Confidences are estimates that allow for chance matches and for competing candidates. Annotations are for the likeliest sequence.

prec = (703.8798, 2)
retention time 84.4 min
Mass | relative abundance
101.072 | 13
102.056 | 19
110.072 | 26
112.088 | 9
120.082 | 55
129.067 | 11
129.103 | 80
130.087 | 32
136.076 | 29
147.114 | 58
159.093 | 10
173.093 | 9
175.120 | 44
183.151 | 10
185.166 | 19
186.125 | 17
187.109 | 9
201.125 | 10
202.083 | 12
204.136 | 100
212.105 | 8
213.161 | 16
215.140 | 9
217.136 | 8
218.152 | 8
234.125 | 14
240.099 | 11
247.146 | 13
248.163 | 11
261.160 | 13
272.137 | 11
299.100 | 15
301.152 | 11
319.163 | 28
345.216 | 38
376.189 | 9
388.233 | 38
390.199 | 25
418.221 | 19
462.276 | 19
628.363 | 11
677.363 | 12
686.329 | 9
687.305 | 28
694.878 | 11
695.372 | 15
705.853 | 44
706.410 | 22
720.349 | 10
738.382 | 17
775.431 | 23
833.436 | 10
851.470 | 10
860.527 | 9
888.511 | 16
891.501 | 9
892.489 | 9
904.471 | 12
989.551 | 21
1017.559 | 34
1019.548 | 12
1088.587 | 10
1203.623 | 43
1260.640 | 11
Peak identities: y1 +K 147.114, y2 +G 204.136, y3 +D 319.163, y4 +A 390.199, y8 892.489, y9 +P 989.551, b3 +NFR 418.221, b5 +PI 628.363, b6 +F 775.431, b7 +L 888.511, b8 +E 1017.559, b9 +A 1088.587, b10 +D 1203.623, b11 +G 1260.640, y1-H2O 129.103, y1-NH3 130.087, y2-H2O 186.125, y2-NH3 187.109, y3-H2O 301.152, a2 234.125, parent-H2O++ 694.878, parent-NH3++ 695.372, IF internal 261.160, Imm-E 102.056, Imm-R-NH3 112.088, Imm-F 120.082
Peptide call: NFRPIFLEADGK
Probability correct: 99%
Mods: none
Chemical formula: C65H99N17O18
Theoretical neutral mass: 1405.7354 Da
Precursor mass error: +6.9 ppm
Cleavages seen: 9 of 11
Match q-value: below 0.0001
Taxon: Candida albicans
Measured neutral mass: 1405.745 Da
Order taken from the database: N1-R3

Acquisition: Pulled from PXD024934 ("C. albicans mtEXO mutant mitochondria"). Material from Candida albicans was analysed. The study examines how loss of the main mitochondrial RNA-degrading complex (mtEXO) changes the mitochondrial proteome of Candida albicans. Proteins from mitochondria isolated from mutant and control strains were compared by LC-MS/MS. Sample conditions: material: isolated mitochondria; extract: FASP trypsin digest. The protease here was trypsin. Fragmentation was carried out by HCD, with LTQ Orbitrap Elite as the instrument.